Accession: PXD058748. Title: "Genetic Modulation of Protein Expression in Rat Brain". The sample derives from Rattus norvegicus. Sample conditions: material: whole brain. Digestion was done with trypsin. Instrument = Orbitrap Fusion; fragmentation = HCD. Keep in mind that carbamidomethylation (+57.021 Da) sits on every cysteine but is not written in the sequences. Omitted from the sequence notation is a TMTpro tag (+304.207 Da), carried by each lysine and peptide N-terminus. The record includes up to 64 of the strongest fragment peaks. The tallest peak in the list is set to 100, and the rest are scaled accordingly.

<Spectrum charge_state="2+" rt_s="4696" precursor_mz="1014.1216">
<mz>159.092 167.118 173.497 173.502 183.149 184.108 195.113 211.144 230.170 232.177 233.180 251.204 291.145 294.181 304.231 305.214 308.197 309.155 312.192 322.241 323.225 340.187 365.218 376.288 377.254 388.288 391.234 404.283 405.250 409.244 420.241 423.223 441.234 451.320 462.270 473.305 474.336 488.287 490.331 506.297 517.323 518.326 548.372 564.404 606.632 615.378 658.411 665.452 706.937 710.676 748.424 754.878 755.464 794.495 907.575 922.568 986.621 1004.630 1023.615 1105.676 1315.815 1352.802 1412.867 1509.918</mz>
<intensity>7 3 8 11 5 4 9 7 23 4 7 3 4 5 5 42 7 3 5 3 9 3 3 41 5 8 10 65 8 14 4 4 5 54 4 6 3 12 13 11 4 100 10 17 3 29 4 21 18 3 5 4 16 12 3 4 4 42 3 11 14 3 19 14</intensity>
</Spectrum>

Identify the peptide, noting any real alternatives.
VNPPPITPLETIK, 0.99

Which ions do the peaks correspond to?
167.118 → int. PP-CO
183.149 → int. PI-CO
195.113 → int. PP
211.144 → int. PI
294.181 → int. PIT-H2O
305.214 → whole tag
308.197 → int. PPI
309.155 → int. NPP
312.192 → int. PIT
340.187 → int. PLE
376.288 → a1
404.283 → b1
405.250 → int. PPPI
409.244 → int. PPIT
441.234 → int. TPLE
451.320 → y1
490.331 → a2
506.297 → int. PPPIT
518.326 → b2
564.404 → y2
615.378 → b3
658.411 → y9²⁺
665.452 → y3
706.937 → y10²⁺
755.464 → y11²⁺
794.495 → y4
907.575 → y5
922.568 → b6
986.621 → y6-H2O
1004.630 → y6
1023.615 → b7
1105.676 → y7
1315.815 → y9
1412.867 → y10
1509.918 → y11

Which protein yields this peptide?
Early growth response protein 3 (Egr3, P43301), residues 220 to 232.

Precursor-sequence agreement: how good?
Expected m/z 1014.1235; deviation -1.8 ppm.

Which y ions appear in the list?
y1, y2, y3, y4, y5, y6, y7, y9, y10 and y11.

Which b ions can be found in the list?
b1, b2, b3, b6 and b7.